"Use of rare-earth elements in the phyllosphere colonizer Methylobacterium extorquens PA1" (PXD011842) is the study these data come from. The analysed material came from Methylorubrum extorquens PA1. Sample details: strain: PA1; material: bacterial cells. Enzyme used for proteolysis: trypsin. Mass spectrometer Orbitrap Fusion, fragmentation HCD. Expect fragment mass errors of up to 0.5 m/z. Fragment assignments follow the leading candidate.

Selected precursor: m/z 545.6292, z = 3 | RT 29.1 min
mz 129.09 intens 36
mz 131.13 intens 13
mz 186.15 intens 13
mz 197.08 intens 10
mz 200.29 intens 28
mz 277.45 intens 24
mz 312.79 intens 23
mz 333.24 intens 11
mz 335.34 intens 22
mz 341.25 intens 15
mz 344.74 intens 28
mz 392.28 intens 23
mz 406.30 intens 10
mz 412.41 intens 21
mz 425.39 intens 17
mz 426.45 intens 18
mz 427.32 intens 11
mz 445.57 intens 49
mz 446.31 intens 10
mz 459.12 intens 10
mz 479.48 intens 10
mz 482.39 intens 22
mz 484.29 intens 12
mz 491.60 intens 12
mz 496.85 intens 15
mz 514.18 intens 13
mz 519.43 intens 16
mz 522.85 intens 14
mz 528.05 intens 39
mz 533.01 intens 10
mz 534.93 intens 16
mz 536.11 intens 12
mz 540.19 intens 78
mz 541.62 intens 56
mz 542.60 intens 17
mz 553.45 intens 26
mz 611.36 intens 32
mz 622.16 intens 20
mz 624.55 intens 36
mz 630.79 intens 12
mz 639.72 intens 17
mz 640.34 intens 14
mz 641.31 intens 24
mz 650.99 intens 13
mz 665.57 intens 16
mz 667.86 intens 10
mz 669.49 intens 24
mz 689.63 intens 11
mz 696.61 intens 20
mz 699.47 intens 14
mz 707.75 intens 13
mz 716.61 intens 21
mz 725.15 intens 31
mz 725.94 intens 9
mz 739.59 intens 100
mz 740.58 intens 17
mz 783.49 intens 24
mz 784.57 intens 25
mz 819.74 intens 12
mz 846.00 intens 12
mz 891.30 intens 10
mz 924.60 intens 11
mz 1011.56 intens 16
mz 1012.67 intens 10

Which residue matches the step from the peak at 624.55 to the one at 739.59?
The residue matching the gap of 115.04 is aspartate (D), residue mass 115.03.

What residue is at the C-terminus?
Arginine, i.e. R.

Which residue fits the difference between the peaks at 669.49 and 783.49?
Spacing 114.00 -> asparagine (N), residue mass 114.04.

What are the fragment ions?
y4 482.39; y5 553.45; y5 2+ 277.45; y6 624.55; y6 2+ 312.79; y7 739.59; b3 341.25; b4 412.41; b6 669.49; b6 2+ 335.34; b7 783.49; b7 2+ 392.28; b9 1011.56; b10-H2O 2+ 533.01; b13-H2O 2+ 665.57; a1 129.09; b10 2+ or b5 541.62; y7 13C 740.58; b9 13C 1012.67

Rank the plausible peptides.
RLAAEQNIDAAHGLR
Reliability: 99%
Not ruled out: none

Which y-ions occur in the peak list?
y4, y5, y6 and y7.

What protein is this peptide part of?
Hopanoid biosynthesis-associated RND transporter HpnN (BK022_15480, A0A1S1P2Q0), residues 236 to 250; it is shared, with other genes numbering 1.

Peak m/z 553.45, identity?
That peak, m/z 553.45, is y5: the last 5 residues (AHGLR), charge 1+.